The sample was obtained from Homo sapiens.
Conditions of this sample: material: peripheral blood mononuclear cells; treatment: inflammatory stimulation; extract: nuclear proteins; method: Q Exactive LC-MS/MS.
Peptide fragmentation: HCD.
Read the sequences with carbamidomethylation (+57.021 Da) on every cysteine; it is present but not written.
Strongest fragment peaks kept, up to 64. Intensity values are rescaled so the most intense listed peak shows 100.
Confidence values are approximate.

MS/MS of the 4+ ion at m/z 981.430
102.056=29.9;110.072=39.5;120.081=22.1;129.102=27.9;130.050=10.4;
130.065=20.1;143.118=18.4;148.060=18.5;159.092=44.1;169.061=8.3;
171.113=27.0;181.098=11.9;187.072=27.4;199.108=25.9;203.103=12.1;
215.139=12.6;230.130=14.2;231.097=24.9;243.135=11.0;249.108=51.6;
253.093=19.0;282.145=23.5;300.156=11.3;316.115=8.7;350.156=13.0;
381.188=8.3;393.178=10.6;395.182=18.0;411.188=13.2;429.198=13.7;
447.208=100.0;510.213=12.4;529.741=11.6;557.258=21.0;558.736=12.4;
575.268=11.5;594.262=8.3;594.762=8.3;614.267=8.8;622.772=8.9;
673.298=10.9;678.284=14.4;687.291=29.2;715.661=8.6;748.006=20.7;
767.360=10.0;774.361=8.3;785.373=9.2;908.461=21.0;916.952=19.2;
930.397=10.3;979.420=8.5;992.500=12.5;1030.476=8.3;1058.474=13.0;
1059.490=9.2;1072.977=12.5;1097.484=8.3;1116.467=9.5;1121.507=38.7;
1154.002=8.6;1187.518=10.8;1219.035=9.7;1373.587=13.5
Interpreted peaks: [(148.06, "y1 +E"), (249.11, "y2 +T"), (350.16, "y3 +T"), (447.21, "y4 +P"), (575.27, "y5 +Q"), (1154.00, "y20^2"), (395.18, "b3 +WAH"), (510.21, "b4 +D"), (785.37, "b6 +KF"), (1058.47, "b9 +SGE"), (529.74, "b9^2"), (1187.52, "b10 +E"), (594.26, "b10^2"), (622.77, "b11^2 +G"), (1373.59, "b12 +E"), (687.29, "b12^2"), (1116.47, "b29^3"), (130.05, "y1-H2O"), (231.10, "y2-H2O"), (429.20, "y4-H2O"), (557.26, "y5-H2O"), (767.36, "b6-H2O"), (614.27, "b11-NH3^2"), (678.28, "b12-H2O^2"), (230.13, "a2"), (1030.48, "a9"), (169.06, "internal-GE-H2O"), (171.11, "internal-PT-CO"), (181.10, "internal-PT-H2O"), (187.07, "internal-GE"), (199.11, "internal-PT"), (203.10, "internal-TT"), (215.14, "internal-EI-CO"), (243.14, "internal-EI"), (253.09, "internal-HD"), (282.15, "internal-GEI-H2O"), (300.16, "internal-GEI"), (316.12, "internal-GEE"), (381.19, "internal-HDK"), (102.06, "Imm-E"), (110.07, "Imm-H"), (120.08, "Imm-F"), (159.09, "Imm-W"), (594.76, "b10^2 isotope")]
ID: WAHDKFSGEEGEIEDDESGTENREEKDNIQPTTE as its M+1 isotope [strong, 90%]
Modifications: none
Formula: C162H241N45O69
Calculated monoisotopic mass: 3920.6733 Da
Cleavages seen: 13 of 33
Protein: Thyroid hormone receptor-associated protein 3 (THRAP3, Q9Y2W1)
Organism: Homo sapiens
Precursor neutral mass: 3921.691 Da (M+1 peak)